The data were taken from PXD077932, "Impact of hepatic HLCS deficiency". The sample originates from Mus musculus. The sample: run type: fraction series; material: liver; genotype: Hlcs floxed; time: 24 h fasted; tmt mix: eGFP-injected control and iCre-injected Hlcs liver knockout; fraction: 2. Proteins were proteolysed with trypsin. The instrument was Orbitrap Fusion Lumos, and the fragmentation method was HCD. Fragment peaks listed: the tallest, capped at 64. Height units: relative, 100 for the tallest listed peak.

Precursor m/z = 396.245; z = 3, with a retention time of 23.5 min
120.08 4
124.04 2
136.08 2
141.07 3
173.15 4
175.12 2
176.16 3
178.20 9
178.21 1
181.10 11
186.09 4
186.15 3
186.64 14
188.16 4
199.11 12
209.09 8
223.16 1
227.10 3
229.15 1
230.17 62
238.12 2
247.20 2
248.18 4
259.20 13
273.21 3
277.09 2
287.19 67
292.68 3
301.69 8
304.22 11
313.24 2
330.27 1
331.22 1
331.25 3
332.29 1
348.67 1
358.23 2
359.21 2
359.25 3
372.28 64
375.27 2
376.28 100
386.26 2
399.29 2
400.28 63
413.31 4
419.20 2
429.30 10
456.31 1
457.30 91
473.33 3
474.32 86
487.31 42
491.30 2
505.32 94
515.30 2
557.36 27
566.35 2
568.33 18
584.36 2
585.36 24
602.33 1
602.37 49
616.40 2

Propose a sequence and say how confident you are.
[TMT6plex]-GIGQPEK[TMT6plex] - 98%

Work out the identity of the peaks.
[(186.09, "int GQ"), (199.11, "int PE-28"), (209.09, "int PE-18"), (227.10, "int PE"), (230.17, "intact tag"), (259.20, "a1"), (287.19, "b1"), (292.68, "y3-18^2"), (301.69, "y3^2"), (359.25, "y1-17"), (372.28, "a2"), (376.28, "y1"), (400.28, "b2"), (429.30, "a3"), (457.30, "b3"), (487.31, "y2-18"), (505.32, "y2"), (557.36, "a4"), (568.33, "b4-17"), (584.36, "y3-18"), (585.36, "b4"), (602.37, "y3")]

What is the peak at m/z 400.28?
The peak at m/z 400.28 is the ion b2, which here means the first 2 residues (GI), charge 1+.

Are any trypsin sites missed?
It has none.